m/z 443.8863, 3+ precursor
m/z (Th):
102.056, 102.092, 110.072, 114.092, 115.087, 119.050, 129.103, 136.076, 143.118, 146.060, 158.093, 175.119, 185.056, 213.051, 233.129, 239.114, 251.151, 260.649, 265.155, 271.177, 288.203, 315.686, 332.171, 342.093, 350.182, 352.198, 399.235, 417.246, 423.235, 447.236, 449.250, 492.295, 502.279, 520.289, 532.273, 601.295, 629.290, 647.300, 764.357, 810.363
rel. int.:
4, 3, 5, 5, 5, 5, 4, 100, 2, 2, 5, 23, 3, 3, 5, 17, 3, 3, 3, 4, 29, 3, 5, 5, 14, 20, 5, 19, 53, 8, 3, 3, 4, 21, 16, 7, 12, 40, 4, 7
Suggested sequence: THLAPYS[Formyl]DELR
Match probability: 90%
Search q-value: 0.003
Order not fixed by the main ion series: T1-H2
Labelled peaks: 102.056: immonium E, 110.072: immonium H, 136.076: immonium Y, 158.093: y1-NH3, 175.119: y1, 239.114: b2, 251.151: internal-HL, 260.649: b5++, 271.177: y2-NH3, 288.203: y2, 352.198: b3, 399.235: y3-H2O, 417.246: y3, 423.235: b4, 492.295: a5, 502.279: b5-H2O, 520.289: b5, 532.273: y4, 629.290: y5-H2O, 647.300: y5, 810.363: y6

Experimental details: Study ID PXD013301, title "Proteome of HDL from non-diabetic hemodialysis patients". Species: Homo sapiens. Digestion protease: trypsin. MS used: Q Exactive.